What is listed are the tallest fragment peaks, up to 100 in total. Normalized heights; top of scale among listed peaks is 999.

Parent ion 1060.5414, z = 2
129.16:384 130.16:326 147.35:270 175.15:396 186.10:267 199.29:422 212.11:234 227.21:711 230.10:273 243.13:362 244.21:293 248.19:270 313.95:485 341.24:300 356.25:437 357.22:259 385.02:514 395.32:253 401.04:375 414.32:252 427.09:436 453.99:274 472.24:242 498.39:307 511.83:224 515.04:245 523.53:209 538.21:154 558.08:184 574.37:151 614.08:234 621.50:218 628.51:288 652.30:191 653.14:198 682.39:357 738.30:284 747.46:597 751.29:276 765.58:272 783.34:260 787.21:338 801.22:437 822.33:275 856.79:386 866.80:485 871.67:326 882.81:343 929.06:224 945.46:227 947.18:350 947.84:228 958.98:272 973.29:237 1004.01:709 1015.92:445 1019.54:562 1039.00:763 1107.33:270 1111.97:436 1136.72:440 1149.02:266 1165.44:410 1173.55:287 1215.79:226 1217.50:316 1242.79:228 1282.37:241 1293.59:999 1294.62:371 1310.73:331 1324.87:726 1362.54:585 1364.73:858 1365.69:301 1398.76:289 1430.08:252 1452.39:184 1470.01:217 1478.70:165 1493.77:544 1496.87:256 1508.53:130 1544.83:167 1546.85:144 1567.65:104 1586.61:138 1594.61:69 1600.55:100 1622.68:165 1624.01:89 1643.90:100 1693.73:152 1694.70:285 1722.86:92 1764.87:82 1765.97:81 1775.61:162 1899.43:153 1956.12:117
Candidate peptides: {"LLEAAEEAGEVENIEKFTK": 0.99}
PTMs: none | Elemental formula: C93H150N22O34 | Monoisotopic mass: 2119.0685 Da | Share of listed intensity explained: 29% | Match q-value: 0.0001 | Stretches of unproven order: G9-N13, E15-K16, T18-K19
Peaks accounted for: 1293.59 is y(11); 1364.73 is y(12); 227.21 is b(2); 1004.01 is y(18)^2+; 747.46 is y(13)^2+ or y(6)-18; 1493.77 is y(13); 356.25 is b(3); 199.29 is a(2); 129.16 is y(1)-18; 1294.62 is y(11) isotope; 882.81 is y(16)^2+; 498.39 is b(5); 1365.69 is y(12) isotope; 738.30 is b(7)-18; 230.10 is y(2)-18; 765.58 is y(6); 248.19 is y(2); 395.32 is y(3); 652.30 is y(5); 1622.68 is y(14); 1693.73 is y(15); 1764.87 is y(16); 1765.97 is y(16) isotope

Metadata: In terms of species, the sample is from Xenopus laevis. The sample: material: egg extract; extract: biotinylated H3.3 N-terminal tail peptide pull-down, streptavidin beads. Enzyme: trypsin. Fragment spectra were generated by HCD and measured on Orbitrap Fusion. Fragment m/z values are accurate only to about 0.5.